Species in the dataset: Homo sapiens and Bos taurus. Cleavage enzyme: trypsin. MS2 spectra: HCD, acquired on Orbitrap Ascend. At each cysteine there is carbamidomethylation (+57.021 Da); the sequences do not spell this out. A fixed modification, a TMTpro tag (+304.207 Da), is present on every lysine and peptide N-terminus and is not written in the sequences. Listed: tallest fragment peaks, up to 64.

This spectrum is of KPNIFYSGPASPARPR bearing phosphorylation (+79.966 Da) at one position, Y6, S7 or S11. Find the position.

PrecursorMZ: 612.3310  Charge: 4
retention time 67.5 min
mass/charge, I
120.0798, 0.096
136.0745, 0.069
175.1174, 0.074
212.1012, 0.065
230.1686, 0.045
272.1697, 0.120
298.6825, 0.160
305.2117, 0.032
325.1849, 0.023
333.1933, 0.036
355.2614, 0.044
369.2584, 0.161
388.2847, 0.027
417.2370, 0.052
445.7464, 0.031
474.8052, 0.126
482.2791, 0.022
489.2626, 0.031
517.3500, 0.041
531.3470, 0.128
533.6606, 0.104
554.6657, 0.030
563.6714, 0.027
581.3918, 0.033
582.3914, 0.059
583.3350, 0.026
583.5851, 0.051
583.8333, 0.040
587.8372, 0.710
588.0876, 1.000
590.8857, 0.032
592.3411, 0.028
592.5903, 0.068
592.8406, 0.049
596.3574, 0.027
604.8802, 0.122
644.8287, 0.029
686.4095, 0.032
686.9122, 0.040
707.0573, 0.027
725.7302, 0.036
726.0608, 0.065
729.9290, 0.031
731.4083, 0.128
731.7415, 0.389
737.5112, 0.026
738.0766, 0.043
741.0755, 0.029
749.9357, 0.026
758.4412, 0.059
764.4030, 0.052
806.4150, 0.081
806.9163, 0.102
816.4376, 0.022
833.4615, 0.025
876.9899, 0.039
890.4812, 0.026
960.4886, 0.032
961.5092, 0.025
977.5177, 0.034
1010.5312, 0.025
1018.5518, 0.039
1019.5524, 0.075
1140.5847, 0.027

The site of modification is S11; the peptide is KPNIFYSGPAS(ph)PARPR. The fragment evidence, b7(2+) at 729.9290 and b8(2+) at 758.4412, agrees with S11 but not with S7. Agreement with b6(2+) at 686.4095, b7(2+) at 729.9290 and b8(2+) at 758.4412 is found for S11 but not for Y6.

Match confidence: 99%
Identified fragments:
y1 175.12
y2 272.17
y5 596.36
y5(2+) 298.68
b1 737.51
b1(2+) 369.26
b3(2+) 474.81
b4(2+) 531.35
b5(2+) 604.88
b6(2+) 686.41
b7(2+) 729.93
b8(2+) 758.44
y4-17 482.28
y6-98(2+) 333.19
y8-98 833.46
y8-98(2+) 417.24
y9-98 890.48
y9-98(2+) 445.75
y10-98 977.52
y10-98(2+) 489.26
y11-98 1140.58
y15-98(2+) 806.42
b11-98(2+) 876.99
prec-98(4+) 587.84
int(PN) 212.10
int(PNI) 325.18
F immonium 120.08
Y immonium 136.07
intact tag 305.21
prec-98(4+) 13C 588.09
b6(2+) 13C 686.91
y15-98(2+) 13C 806.92